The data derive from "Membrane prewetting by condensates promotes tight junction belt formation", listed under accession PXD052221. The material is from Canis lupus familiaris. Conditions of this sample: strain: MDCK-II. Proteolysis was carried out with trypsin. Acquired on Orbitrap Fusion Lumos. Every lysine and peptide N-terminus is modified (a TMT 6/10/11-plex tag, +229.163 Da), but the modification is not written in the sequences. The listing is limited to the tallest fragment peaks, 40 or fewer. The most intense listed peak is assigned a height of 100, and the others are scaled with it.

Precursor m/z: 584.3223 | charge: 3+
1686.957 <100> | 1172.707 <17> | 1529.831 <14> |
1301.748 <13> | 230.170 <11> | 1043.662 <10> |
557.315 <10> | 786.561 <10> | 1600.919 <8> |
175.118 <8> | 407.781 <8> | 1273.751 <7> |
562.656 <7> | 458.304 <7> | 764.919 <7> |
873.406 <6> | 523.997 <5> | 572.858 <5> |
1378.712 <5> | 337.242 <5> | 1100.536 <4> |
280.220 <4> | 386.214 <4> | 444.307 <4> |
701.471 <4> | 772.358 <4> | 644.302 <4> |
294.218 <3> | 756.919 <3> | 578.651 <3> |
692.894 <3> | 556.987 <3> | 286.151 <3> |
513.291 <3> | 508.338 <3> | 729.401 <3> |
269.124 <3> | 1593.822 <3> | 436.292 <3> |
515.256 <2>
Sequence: KNLTQEEM[Oxidation]QR (confident, 99%)
Precursor mass error: +0.1 ppm | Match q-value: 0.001 | Source protein: Eukaryotic translation initiation factor 3 subunit A (EIF3A, A0A8C0Z702) | Position in protein: 308-317 | Taxon: Canis lupus | Residues whose order the peaks leave open: M8-Q9
Ion assignments: y1 = 175.12 | whole tag = 230.17 | y2-17 = 286.15 | b1^2 = 294.22 | y3-64 = 386.21 | b3^2 = 407.78 | b4^2 = 458.30 | y4-64 = 515.26 | parent-17^3 = 578.65 | y5-64 = 644.30 | b2 = 701.47 | y6-64 = 772.36 | a3 = 786.56 | y7-64 = 873.41 | b5 = 1043.66 | y9-64 = 1100.54 | b6 = 1172.71 | a7 = 1273.75 | b7 = 1301.75